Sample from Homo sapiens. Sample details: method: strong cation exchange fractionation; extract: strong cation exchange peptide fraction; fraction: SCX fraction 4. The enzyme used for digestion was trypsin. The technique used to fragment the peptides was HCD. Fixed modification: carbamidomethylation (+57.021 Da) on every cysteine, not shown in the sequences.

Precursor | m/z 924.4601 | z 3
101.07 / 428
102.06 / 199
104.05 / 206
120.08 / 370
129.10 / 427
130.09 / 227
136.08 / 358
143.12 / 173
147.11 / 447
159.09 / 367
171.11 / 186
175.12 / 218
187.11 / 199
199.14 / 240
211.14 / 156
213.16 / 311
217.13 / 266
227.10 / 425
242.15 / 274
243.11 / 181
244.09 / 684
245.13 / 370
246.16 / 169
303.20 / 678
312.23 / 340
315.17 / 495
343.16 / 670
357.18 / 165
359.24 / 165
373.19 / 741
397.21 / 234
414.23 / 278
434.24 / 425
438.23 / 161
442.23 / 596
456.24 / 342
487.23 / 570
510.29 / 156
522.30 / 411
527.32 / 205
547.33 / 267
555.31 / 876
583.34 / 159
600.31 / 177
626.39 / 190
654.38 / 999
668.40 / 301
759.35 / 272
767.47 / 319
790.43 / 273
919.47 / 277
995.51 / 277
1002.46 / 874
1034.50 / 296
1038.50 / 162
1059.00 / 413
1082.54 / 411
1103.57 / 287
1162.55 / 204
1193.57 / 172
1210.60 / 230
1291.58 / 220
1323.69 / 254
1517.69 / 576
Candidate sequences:
#1 AGDVVLVIPFQNPEEQDEGWLMGVK via the M+1 peak, 90%
Modifications: none
Explained intensity: 73%
Cleavages seen: 15 of 24
Protein's organism: Homo sapiens
Measured neutral mass: 2770.358 Da (M+1 peak)
Explained peaks: 654.38: b7+, 555.31: b6+, 1002.46: y17++, 373.19: internal-PFQ, 244.09: b3+, 303.20: y3+, 343.16: b4+, 442.23: b5+, 1517.69: y13+, 487.23: internal-PFQN, 315.17: a4+, 147.11: y1+, 101.07: a2+, 129.10: y1-H2O+, 227.10: internal-PE, 434.24: y4+, 1059.00: y18++, 120.08: immonium F, 245.13: internal-PF, 159.09: immonium W, 312.23: internal-VVL, 767.47: b8+, 213.16: internal-VL, 1034.50: y9+, 414.23: a5+, 919.47: y8+, 790.43: y7+, 759.35: y13++, 547.33: y5+, 217.13: internal-PF-CO, 199.14: internal-VV, 130.09: y1-NH3+, 104.05: immonium M, 527.32: a6+, 1162.55: y10+, 102.06: immonium E, 626.39: a7+, 243.11: internal-QN, 211.14: internal-IP